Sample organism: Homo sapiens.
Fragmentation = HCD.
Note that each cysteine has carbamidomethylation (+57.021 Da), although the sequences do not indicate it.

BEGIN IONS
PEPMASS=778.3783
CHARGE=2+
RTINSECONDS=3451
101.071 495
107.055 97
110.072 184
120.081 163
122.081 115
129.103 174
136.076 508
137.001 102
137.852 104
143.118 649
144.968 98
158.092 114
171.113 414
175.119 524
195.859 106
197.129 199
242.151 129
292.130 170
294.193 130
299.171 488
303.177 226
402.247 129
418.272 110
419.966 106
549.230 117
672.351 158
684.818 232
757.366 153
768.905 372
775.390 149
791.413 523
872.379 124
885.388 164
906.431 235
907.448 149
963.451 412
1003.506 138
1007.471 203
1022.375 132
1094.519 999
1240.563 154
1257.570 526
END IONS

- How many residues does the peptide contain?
  Residue count: 13.

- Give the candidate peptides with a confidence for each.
  GLQYSTDNQFVQR (0.99)

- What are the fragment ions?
  101.071 Imm-Q, 120.081 Imm-F, 136.076 Imm-Y, 143.118 a2, 158.092 y1-17, 171.113 b2, 175.119 y1, 242.151 LQ internal, 292.130 QY internal, 299.171 b3, 303.177 y2, 402.247 y3, 684.818 y11-17^2, 791.413 y6, 906.431 y7, 1007.471 y8, 1094.519 y9, 1240.563 y10-17, 1257.570 y10

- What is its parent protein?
  Monoacylglycerol lipase ABHD6 (ABHD6, Q9BV23), residues 175 to 187.

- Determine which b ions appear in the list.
  b2 and b3.